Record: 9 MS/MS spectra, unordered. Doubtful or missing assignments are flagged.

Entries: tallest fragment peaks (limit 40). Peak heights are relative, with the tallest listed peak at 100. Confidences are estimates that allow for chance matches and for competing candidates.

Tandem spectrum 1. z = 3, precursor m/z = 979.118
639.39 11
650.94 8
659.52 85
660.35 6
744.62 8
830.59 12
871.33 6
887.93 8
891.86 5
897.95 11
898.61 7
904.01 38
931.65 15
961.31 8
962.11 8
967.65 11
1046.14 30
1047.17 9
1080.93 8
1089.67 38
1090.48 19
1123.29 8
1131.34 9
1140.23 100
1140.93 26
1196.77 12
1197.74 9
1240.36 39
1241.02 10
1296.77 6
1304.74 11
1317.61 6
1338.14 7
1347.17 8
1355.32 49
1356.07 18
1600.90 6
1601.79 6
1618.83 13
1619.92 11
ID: LITESITSNDSDGDGIPNDKDTSNANNK - very likely, 90%
Modified residues: none | Calculated mass: 2934.3326 Da | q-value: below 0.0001
Fragment matches: [(1317.61, "y12"), (830.59, "y16 2+"), (887.93, "y17 2+"), (931.65, "y18 2+"), (1046.14, "y20 2+"), (1089.67, "y21 2+"), (1140.23, "y22 2+"), (1196.77, "y23 2+"), (1240.36, "y24 2+"), (1304.74, "y25 2+"), (1355.32, "y26 2+"), (904.01, "y26 3+"), (1618.83, "b16"), (1338.14, "b26 2+"), (639.39, "b6-H2O"), (659.52, "y12 2+ or y19 3+"), (744.62, "y14 2+ or b15-H2O 2+"), (1080.93, "y21-NH3 2+ or y21-H2O 2+"), (1619.92, "b16 isotope")]

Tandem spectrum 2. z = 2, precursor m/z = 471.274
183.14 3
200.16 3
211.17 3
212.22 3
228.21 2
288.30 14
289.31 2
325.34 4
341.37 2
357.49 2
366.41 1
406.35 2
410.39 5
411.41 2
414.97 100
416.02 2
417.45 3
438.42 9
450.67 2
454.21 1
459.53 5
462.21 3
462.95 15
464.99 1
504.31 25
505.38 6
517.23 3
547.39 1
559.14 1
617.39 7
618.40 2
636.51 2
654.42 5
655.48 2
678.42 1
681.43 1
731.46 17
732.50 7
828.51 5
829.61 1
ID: LPNISELR - near certain, 99%
Modified residues: none | Calculated mass: 940.5342 Da | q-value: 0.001
Fragment matches: [(288.30, "y2"), (417.45, "y3"), (504.31, "y4"), (617.39, "y5"), (731.46, "y6"), (828.51, "y7"), (414.97, "y7 2+"), (211.17, "b2"), (325.34, "b3"), (438.42, "b4"), (654.42, "b6"), (636.51, "b6-H2O"), (183.14, "a2"), (410.39, "a4"), (505.38, "y4 isotope"), (618.40, "y5 isotope"), (655.48, "b6 isotope"), (732.50, "y6 isotope"), (829.61, "y7 isotope")]

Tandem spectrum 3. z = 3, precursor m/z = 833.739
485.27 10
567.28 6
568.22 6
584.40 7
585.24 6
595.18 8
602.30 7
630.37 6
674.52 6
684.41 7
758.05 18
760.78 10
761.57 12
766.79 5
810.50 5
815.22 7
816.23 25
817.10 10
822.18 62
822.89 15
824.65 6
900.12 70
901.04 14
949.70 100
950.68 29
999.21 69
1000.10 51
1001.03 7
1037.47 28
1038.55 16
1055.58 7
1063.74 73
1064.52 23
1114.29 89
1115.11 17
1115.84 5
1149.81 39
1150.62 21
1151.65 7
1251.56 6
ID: SNATEVVNGITYDIYSHASASTAK - very likely, 90%
Modified residues: none | Calculated mass: 2498.1925 Da | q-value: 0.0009
Fragment matches: [(568.22, "y11 2+"), (758.05, "y14 2+"), (900.12, "y17 2+"), (949.70, "y18 2+"), (999.21, "y19 2+"), (1063.74, "y20 2+"), (1114.29, "y21 2+"), (1149.81, "y22 2+"), (766.79, "y22 3+"), (602.30, "b6"), (815.22, "b8"), (485.27, "b5-H2O"), (584.40, "b6-H2O"), (684.41, "b7-NH3")]

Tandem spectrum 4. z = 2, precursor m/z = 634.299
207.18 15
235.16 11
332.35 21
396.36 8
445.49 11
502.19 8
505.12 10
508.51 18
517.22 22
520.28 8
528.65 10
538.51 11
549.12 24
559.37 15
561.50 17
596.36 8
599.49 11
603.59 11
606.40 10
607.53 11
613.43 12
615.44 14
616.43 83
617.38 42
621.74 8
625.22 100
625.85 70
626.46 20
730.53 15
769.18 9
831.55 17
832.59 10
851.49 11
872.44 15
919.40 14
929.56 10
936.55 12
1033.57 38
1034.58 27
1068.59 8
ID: SFSDTNGNINAK - near certain, 99%
Modified residues: none | Calculated mass: 1266.5840 Da | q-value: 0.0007
Fragment matches: [(332.35, "y3"), (445.49, "y4"), (559.37, "y5"), (616.43, "y6"), (730.53, "y7"), (831.55, "y8"), (1033.57, "y10"), (235.16, "b2"), (936.55, "b9"), (929.56, "y9-NH3"), (508.51, "y10-H2O 2+"), (520.28, "b5-H2O"), (919.40, "b9-NH3"), (207.18, "a2"), (625.22, "prec-H2O 2+"), (617.38, "y6 isotope"), (832.59, "y8 isotope"), (1034.58, "y10 isotope")]

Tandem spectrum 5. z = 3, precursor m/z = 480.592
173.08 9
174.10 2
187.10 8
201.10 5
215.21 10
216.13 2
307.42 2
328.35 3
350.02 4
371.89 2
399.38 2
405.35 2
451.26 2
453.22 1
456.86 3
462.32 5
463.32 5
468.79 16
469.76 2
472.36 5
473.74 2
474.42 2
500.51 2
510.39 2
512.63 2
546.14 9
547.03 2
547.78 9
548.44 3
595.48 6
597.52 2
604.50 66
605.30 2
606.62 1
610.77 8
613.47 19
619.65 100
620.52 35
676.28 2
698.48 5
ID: DVLATLETSYVTK - near certain, 99%
Modified residues: none | Calculated mass: 1438.7555 Da | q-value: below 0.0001
Fragment matches: [(510.39, "y4"), (698.48, "y6"), (350.02, "y6 2+"), (215.21, "b2"), (328.35, "b3"), (371.89, "b7 2+"), (604.50, "y11-H2O 2+"), (595.48, "b6-H2O"), (456.86, "b9-H2O 2+"), (187.10, "a2"), (472.36, "a5"), (613.47, "b6 or y11 2+")]

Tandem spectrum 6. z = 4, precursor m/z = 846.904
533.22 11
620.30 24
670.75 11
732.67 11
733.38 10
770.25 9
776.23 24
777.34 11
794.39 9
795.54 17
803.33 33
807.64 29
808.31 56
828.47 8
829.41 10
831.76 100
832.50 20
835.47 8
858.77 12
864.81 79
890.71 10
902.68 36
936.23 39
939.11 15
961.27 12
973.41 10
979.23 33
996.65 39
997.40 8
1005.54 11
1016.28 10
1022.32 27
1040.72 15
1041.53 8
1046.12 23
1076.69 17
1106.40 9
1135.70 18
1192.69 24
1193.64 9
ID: SAYEETIVANNLANDLRPNEANAEDHVESAK - toss-up, 45% / SAYEETIVANNLANDIRPNEANAEDHVESAK - toss-up, 45%
Fragment matches, taking the likeliest candidate: [(533.22, "y5"), (890.71, "y16 2+"), (1040.72, "y19 2+"), (831.76, "y23 3+"), (864.81, "y24 3+"), (936.23, "y26 3+"), (979.23, "y27 3+"), (794.39, "b7"), (1192.69, "b11"), (803.33, "b15 2+"), (1193.64, "b11 isotope")]

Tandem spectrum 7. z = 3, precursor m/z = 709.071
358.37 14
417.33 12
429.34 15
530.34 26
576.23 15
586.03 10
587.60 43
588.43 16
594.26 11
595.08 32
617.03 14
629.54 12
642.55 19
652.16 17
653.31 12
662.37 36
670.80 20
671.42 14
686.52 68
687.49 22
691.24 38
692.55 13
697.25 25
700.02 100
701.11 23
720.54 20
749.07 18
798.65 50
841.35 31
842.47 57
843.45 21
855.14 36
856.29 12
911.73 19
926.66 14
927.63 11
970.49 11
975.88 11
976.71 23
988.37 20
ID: LTLNKGEAVTGAQGVGVIIER - near certain, 99%
Modified residues: none | Calculated mass: 2124.1903 Da | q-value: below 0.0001
Fragment matches: [(417.33, "y3"), (530.34, "y4"), (629.54, "y5"), (686.52, "y6"), (842.47, "y8"), (970.49, "y9"), (926.66, "b9"), (642.55, "b13 2+"), (670.80, "b14 2+"), (720.54, "b15 2+"), (749.07, "b16 2+"), (798.65, "b17 2+"), (855.14, "b18 2+"), (911.73, "b19 2+"), (687.49, "y6 isotope"), (843.45, "y8 isotope")]

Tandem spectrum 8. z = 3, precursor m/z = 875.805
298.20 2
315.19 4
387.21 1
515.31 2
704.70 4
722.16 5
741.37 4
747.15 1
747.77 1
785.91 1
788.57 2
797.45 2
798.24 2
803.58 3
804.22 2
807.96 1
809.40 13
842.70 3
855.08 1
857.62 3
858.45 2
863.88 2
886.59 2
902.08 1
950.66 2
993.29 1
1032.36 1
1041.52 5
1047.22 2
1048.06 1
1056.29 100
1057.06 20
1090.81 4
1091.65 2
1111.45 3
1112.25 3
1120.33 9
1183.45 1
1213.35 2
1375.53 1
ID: SLWQPNSELQPLAFKPVEVSISR - very likely, 90%
Modified residues: none | Calculated mass: 2624.3962 Da | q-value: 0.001
Fragment matches: [(886.59, "y8"), (722.16, "y13 2+"), (842.70, "y15 2+"), (1056.29, "y19 2+"), (704.70, "y19 3+"), (1120.33, "y20 2+"), (809.40, "y21 3+"), (515.31, "b4"), (797.45, "b14-H2O 2+")]

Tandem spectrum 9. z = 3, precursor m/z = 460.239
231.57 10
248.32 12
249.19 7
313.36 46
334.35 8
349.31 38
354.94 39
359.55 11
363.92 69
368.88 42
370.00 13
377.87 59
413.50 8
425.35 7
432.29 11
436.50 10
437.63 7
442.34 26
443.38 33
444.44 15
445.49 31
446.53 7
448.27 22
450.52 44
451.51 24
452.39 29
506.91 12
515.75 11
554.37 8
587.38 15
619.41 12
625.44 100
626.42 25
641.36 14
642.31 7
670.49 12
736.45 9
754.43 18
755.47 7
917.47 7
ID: GLHMDSLYITTK - near certain, 99%
Modified residues: none | Calculated mass: 1377.6962 Da | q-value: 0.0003
Fragment matches: [(248.32, "y2"), (349.31, "y3"), (625.44, "y5"), (313.36, "y5 2+"), (413.50, "y7 2+"), (554.37, "b5"), (641.36, "b6"), (754.43, "b7"), (377.87, "b7 2+"), (917.47, "b8"), (515.75, "b9 2+"), (736.45, "b7-H2O"), (368.88, "b7-H2O 2+"), (450.52, "b8-H2O 2+"), (506.91, "b9-H2O 2+"), (626.42, "y5 isotope"), (642.31, "b6 isotope"), (755.47, "b7 isotope")]

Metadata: The study covers Bathymodiolus thermophilus and Bathymodiolus azoricus. Recorded for this sample: material: gill tissue. Proteins were digested with trypsin. Fragment masses are of low resolution, good to about 0.5 m/z.